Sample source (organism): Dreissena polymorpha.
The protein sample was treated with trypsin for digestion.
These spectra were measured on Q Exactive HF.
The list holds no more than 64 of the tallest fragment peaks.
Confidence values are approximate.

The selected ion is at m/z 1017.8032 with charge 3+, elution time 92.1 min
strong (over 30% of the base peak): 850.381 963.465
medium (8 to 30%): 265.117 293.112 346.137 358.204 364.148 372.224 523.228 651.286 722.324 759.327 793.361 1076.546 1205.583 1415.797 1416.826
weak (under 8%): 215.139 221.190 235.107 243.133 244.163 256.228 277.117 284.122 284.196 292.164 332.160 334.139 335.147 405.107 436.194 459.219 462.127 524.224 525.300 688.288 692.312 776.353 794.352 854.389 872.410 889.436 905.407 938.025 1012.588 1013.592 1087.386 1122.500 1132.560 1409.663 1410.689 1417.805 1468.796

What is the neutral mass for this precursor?
The calculation (m/z − 1.00728) × 3 returns 3050.388 Da.

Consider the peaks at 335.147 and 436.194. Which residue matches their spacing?
The gap equals 101.047 and corresponds to threonine (T), which has a residue mass of 101.048.

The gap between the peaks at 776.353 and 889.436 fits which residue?
The observed gap, 113.083, agrees with the residue mass of leucine or isoleucine (L/I), 113.084.

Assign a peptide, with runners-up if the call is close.
- DFTLNNAISYVC[Carbamidomethyl]DEGFELIGAAQSTC[Carbamidomethyl]R: high

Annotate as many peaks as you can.
850.381	y8
963.465	y9
722.324	y6
1076.546	y10
523.228	y4
1205.583	y11
793.361	y7
651.286	y5
364.148	b3
346.137	b3-H2O
759.327	b7-NH3
776.353	b7
335.147	y2
872.410	b8-NH3
215.139	internal TL
459.219	b4-H2O
235.107	a2
277.117	internal FE
405.107	internal C[Carbamidomethyl]DE
243.133	internal EL
1409.663	y13
1122.500	b10-NH3
889.436	b8
462.127	internal C[Carbamidomethyl]DEG
436.194	y3
688.288	b6-NH3
284.196	internal LIG
334.139	internal EGF

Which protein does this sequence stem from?
Sushi, von Willebrand factor type A, EGF and pentraxin domain-containing protein 1 (DPMN_082738, A0A9D3Y9T2), residues 1979 to 2005; number of other genes with the same peptide: 1.

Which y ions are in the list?
y2, y3, y4, y5, y6, y7, y8, y9, y10, y11 and y13.

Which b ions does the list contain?
b3, b7 and b8.